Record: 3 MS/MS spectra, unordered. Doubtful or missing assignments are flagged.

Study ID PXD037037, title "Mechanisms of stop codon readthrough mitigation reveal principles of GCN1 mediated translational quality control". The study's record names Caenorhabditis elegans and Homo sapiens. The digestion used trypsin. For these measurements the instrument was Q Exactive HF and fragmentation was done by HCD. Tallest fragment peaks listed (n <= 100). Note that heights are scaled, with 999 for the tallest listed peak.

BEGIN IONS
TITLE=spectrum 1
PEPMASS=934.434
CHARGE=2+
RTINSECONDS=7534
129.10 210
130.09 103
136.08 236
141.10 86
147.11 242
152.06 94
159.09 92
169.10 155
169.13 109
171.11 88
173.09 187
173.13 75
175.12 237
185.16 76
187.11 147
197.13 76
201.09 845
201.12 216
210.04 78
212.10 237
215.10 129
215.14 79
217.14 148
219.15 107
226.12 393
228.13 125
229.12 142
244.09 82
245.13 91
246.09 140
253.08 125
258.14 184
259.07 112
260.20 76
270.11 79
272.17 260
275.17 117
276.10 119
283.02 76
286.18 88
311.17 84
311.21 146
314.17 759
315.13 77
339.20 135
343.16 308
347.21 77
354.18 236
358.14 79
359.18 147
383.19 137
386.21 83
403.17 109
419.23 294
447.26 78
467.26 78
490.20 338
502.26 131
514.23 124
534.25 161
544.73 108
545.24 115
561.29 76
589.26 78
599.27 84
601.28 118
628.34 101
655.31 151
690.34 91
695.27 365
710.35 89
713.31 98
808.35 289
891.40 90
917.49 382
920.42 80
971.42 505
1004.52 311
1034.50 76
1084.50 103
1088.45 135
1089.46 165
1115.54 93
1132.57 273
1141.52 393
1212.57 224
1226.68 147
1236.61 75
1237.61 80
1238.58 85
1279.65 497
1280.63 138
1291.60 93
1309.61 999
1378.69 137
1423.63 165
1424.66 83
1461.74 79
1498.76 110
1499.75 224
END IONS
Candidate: not identified

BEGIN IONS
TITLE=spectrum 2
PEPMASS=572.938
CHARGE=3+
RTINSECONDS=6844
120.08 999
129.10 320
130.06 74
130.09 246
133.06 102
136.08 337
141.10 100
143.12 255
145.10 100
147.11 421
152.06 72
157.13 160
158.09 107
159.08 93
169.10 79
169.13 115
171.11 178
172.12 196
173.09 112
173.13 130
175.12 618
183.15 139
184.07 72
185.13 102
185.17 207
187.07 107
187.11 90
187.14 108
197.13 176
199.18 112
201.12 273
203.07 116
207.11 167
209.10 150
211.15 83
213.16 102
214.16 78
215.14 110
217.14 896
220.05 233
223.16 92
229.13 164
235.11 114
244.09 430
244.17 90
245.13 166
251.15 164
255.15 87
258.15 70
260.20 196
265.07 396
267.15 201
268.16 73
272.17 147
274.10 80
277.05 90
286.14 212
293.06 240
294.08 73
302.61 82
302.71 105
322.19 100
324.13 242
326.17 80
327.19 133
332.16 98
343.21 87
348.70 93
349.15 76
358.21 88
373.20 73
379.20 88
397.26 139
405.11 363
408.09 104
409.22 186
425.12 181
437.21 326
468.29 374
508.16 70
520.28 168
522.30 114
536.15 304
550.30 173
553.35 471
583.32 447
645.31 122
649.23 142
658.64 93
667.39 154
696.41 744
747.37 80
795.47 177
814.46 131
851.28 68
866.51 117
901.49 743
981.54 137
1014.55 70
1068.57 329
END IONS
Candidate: not identified

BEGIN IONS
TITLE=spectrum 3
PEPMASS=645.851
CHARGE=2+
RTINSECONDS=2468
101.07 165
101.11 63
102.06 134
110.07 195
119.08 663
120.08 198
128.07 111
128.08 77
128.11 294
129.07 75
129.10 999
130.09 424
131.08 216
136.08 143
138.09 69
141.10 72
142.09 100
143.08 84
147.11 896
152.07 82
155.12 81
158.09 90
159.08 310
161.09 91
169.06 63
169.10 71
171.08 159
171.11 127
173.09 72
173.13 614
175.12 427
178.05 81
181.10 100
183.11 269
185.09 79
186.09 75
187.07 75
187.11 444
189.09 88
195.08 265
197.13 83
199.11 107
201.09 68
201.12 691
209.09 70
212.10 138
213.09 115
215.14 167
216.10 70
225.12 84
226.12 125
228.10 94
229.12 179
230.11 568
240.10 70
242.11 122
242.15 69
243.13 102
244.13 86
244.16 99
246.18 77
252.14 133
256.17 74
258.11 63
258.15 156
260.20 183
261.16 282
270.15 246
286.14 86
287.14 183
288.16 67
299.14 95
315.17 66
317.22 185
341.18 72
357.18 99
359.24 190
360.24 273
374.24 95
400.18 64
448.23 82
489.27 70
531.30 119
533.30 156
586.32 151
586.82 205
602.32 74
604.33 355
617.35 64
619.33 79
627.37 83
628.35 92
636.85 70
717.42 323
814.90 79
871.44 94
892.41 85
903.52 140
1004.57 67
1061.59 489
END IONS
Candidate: TQGTK(cm)IASEGLK
Confidence: 75%
Annotated peaks:
- 129.10: y1-H2O
- 147.11: y1
- 230.11: b2
- 1061.59: y10
- 130.09: y1-NH3
- 604.33: y6
- 717.42: y7
- 586.82: y11-NH3^2+
- 317.22: y3
- 287.14: b3
- 260.20: y2
- 101.07: imm(Q)
- 533.30: y5
- 586.32: y6-H2O
- 903.52: y8
- 212.10: b2-H2O
- 102.06: imm(E)
- 531.30: y10^2+
- 213.09: b2-NH3
- 636.85: prec-H2O^2+
- 1004.57: y9
- 101.11: imm(K)